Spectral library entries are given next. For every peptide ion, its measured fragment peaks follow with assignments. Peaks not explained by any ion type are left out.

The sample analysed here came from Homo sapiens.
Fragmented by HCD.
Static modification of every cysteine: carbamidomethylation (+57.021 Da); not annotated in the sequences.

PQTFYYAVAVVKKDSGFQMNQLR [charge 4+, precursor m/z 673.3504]
101.071[7.0] [immonium Q]
104.053[55.0] [immonium M]
120.081[42.1] [immonium F]
136.076[56.0] [immonium Y]
143.118[100.0] [int. AV-CO]
171.113[70.6] [int. AV]
175.119[11.3] [y1+]
198.124[8.1] [a2+]
221.128[12.9] [int. TF-CO]
226.119[25.5] [b2+]
249.124[11.2] [int. TF]
327.166[9.1] [b3+]
530.306[20.7] [y4+]
637.299[24.4] [b5+]
661.345[35.5] [y5+]
669.094[7.0] [p-NH3++++]
726.375[18.4] [y12++]
772.374[6.8] [y6-NH3+]
775.909[22.8] [y13++]
789.405[20.3] [y6+]
800.365[18.2] [b6+]
825.442[20.6] [y14++]
852.447[10.1] [y15-NH3++]
860.962[39.1] [y15++]
871.398[22.3] [b7+]
910.497[13.9] [y16++]
946.013[16.6] [y17++]
1027.554[7.5] [y18++]
1080.524[8.9] [y9+]
1109.069[7.9] [y19++]
1195.552[14.1] [y10+]
1323.643[6.6] [y11+]
Confidence in the match: 0.99

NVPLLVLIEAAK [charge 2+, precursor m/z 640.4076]
129.103[4.8] [y1-H2O+]
130.087[2.6] [y1-NH3+]
147.113[6.5] [y1+]
183.150[44.9] [int. PL-CO]
185.166[2.5] [int. LV-CO]
186.125[100.0] [a2+]
199.181[2.5] [int. LL-CO]
211.145[45.8] [int. PL]
213.162[2.2] [int. LV]
214.120[20.4] [b2+]
218.151[3.2] [y2+]
227.176[3.0] [int. LL]
283.177[1.2] [a3+]
289.188[6.4] [y3+]
310.213[1.2] [int. VPL]
311.174[2.3] [b3+]
314.173[1.5] [int. IEA]
324.230[25.0] [int. PLL]
326.245[3.6] [int. LLV]
356.220[1.2] [int. LIE]
400.222[1.5] [y4-H2O+]
418.232[6.3] [y4+]
423.298[11.0] [int. VPLL]
531.317[10.6] [y5+]
533.850[24.2] [y10++]
536.384[9.5] [int. PLLVL]
644.401[20.3] [y6+]
649.468[4.5] [int. PLLVLI]
743.469[24.0] [y7+]
856.554[36.3] [y8+]
969.639[10.3] [y9+]
1066.692[35.1] [y10+]
Confidence in the match: 0.99

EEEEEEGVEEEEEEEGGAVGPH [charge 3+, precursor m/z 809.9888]
110.071[7.8] [immonium H]
127.086[8.1] [int. GP-CO]
155.080[14.7] [int. GP]
156.076[47.8] [y1+]
235.117[6.7] [y2-H2O+]
241.081[66.1] [b2-H2O+]
253.127[9.6] [y2+]
259.091[81.0] [b2+]
268.129[8.9] [int. EGV-H2O]
286.139[13.4] [int. EGV]
310.149[100.0] [y3+]
370.123[51.7] [b3-H2O+]
388.133[13.0] [b3+]
409.219[14.3] [y4+]
480.257[9.4] [y5+]
499.168[26.4] [b4-H2O+]
517.178[9.1] [b4+]
537.279[12.7] [y6+]
594.296[45.7] [y7+]
628.209[9.5] [b5-H2O+]
646.213[12.7] [b5+]
705.332[7.6] [y8-H2O+]
723.338[14.7] [y8+]
852.384[8.1] [y9+]
Confidence in the match: 0.99